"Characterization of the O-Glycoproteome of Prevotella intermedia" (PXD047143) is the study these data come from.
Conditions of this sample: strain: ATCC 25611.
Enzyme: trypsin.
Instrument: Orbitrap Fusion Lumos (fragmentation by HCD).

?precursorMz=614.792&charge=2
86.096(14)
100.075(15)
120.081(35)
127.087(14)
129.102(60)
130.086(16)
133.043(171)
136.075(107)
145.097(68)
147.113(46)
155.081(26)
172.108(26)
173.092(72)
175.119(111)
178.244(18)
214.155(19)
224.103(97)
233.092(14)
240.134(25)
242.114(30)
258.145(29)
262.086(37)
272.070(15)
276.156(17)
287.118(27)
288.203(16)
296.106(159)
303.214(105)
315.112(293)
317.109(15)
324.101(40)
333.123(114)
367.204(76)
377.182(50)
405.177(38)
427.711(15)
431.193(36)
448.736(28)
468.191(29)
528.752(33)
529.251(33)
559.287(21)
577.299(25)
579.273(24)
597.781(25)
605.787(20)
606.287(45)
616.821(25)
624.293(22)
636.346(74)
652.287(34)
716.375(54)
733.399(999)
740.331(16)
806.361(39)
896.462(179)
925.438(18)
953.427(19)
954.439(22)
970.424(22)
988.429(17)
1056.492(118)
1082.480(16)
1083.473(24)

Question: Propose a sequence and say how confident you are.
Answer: ATC[Carbamidomethyl]YPGFEKR
Conf.: secure, 99%
Competing matches: -

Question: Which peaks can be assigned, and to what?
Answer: 733.399 -> y6 | 315.112 -> b3-H2O | 896.462 -> y7 | 133.043 -> imm C(cam) | 296.106 -> internal-C[Carbamidomethyl]Y-CO | 1056.492 -> y8 | 333.123 -> b3 | 175.119 -> y1 | 136.075 -> imm Y | 303.214 -> y2 | 367.204 -> y6²⁺ | 636.346 -> y5 | 173.092 -> b2 | 145.097 -> a2 | 716.375 -> y6-NH3 | 324.101 -> internal-C[Carbamidomethyl]Y | 262.086 -> internal-TC[Carbamidomethyl] | 431.193 -> internal-PGFE | 120.081 -> imm F | 529.251 -> y8²⁺ M+1 | 528.752 -> y8²⁺ | 258.145 -> internal-EK | 448.736 -> y7²⁺ | 155.081 -> b2-H2O | 240.134 -> internal-EK-H2O | 579.273 -> y9²⁺ | 559.287 -> internal-PGFEK | 605.787 -> precursor-H2O²⁺

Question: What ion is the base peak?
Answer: The signal at m/z 733.399 corresponds to y6, namely the last 6 residues (PGFEKR), charge 1+.

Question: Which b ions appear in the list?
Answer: b2 and b3.